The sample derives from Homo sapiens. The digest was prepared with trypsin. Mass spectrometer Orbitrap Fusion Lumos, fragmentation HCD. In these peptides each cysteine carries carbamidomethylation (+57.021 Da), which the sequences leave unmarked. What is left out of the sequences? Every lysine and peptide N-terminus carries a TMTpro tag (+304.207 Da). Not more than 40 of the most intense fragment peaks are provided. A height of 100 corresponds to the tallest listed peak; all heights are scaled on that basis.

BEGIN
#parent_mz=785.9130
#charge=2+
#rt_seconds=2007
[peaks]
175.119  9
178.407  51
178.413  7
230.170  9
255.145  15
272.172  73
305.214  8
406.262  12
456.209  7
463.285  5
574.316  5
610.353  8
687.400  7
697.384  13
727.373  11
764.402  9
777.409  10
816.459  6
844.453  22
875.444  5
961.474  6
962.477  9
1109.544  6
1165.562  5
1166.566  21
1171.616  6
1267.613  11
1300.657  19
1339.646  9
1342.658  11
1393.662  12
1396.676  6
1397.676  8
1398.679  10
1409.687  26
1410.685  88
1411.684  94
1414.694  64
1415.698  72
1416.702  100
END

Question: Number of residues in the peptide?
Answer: 11 amino acid residues.

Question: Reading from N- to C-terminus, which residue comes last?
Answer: Arginine, written R.

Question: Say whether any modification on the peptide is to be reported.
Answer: No reportable modification.

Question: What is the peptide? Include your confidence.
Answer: TGFSFPTQEPR
Est. probability: 0.99

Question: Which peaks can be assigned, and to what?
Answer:
175.12: y1
255.15: y2-NH3
272.17: y2
305.21: cleaved tag
406.26: b1
456.21: int. PTQE
463.29: b2
610.35: b3
697.38: b4
727.37: y6
816.46: a5
844.45: b5
961.47: y8
1165.56: y10